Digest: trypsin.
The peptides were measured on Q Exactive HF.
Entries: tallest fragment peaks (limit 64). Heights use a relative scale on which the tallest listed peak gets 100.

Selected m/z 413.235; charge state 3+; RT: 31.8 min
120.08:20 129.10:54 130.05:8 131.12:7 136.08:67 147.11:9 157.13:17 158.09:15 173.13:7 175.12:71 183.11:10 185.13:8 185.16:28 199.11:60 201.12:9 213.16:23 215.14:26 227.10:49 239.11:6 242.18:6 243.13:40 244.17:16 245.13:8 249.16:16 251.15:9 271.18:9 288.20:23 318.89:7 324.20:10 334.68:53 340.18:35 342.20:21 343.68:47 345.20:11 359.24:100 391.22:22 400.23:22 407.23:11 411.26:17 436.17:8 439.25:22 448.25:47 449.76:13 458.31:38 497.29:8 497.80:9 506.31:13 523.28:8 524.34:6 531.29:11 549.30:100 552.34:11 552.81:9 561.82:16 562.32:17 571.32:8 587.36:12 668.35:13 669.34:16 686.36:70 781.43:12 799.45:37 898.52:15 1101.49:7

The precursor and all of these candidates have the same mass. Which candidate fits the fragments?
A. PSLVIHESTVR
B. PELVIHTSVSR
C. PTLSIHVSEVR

PELVIHTSVSR, option B. How many b and y ions match? 2 for A, 15 for B and 2 for C.

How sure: almost certain, 99%
What each peak is: 175.12 is y1; 448.25 is y4; 549.30 is y5; 686.36 is y6; 343.68 is y6^2; 799.45 is y7; 400.23 is y7^2; 898.52 is y8; 449.76 is y8^2; 506.31 is y9^2; 227.10 is b2; 340.18 is b3; 439.25 is b4; 552.34 is b5; 345.20 is b6^2; 158.09 is y1-17; 245.13 is y2-17; 531.29 is y5-18; 668.35 is y6-18; 669.34 is y6-17; 334.68 is y6-18^2; 781.43 is y7-18; 391.22 is y7-18^2; 497.29 is y9-18^2; 561.82 is y10-18^2; 199.11 is a2; 411.26 is a4; 524.34 is a5; 407.23 is parent-18^3; 185.16 is LV-28 internal; 213.16 is LV internal; 215.14 is EL-28 internal; 239.11 is HT internal; 243.13 is EL internal; 251.15 is IH internal; 342.20 is ELV internal; 497.80 is y9-18^2 isotope; 562.32 is y10-18^2 isotope